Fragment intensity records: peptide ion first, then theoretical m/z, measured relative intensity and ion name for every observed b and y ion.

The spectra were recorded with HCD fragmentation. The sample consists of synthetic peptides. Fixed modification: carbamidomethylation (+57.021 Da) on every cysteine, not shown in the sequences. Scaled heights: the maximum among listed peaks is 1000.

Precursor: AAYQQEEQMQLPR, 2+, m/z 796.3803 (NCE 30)
• m=143.081 i=40 [b2]
• m=175.119 i=190 [y1]
• m=272.172 i=1000 [y2]
• m=306.145 i=160 [b3]
• m=385.256 i=420 [y3]
• m=434.203 i=120 [b4]
• m=513.314 i=240 [y4]
• m=562.262 i=40 [b5]
• m=644.355 i=360 [y5]
• m=772.413 i=320 [y6]
• m=901.456 i=520 [y7]
• m=1030.499 i=760 [y8]
• m=1158.557 i=740 [y9]
• m=1286.616 i=200 [y10]
• m=1449.679 i=40 [y11]

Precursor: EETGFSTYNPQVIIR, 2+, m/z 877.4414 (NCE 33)
• m=175.119 i=200 [y1]
• m=259.092 i=190 [b2]
• m=288.203 i=160 [y2]
• m=360.140 i=40 [b3]
• m=401.287 i=310 [y3]
• m=417.162 i=70 [b4]
• m=500.355 i=90 [y4]
• m=564.230 i=60 [b5]
• m=628.414 i=50 [y5]
• m=725.467 i=1000 [y6]
• m=839.510 i=520 [y7]
• m=1002.573 i=450 [y8]
• m=1103.621 i=390 [y9]
• m=1190.653 i=770 [y10]
• m=1337.721 i=130 [y11]
• m=1394.743 i=170 [y12]
• m=1495.790 i=70 [y13]

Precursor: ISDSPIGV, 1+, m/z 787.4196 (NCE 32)
• m=201.123 i=90 [b2]
• m=288.192 i=90 [y3]
• m=316.150 i=70 [b3]
• m=385.245 i=1000 [y4]
• m=403.182 i=240 [b4]
• m=472.277 i=100 [y5]
• m=500.235 i=420 [b5]
• m=613.319 i=100 [b6]
• m=670.341 i=60 [b7]

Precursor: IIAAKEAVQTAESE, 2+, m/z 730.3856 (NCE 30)
• m=148.060 i=310 [y1]
• m=227.175 i=610 [b2]
• m=235.092 i=1000 [y2]
• m=298.213 i=210 [b3]
• m=364.135 i=150 [y3]
• m=369.250 i=90 [b4]
• m=435.172 i=60 [y4]
• m=462.779 i=90 [b9++]
• m=497.345 i=50 [b5]
• m=513.303 i=160 [b10++]
• m=536.220 i=90 [y5]
• m=548.822 i=60 [b11++]
• m=613.343 i=20 [b12++]
• m=626.387 i=110 [b6]
• m=664.278 i=100 [y6]
• m=697.424 i=240 [b7]
• m=796.493 i=360 [b8]
• m=924.551 i=200 [b9]
• m=1025.599 i=90 [b10]
• m=1091.521 i=60 [y10]
• m=1096.636 i=110 [b11]
• m=1162.559 i=60 [y11]
• m=1225.679 i=110 [b12]
• m=1233.596 i=220 [y12]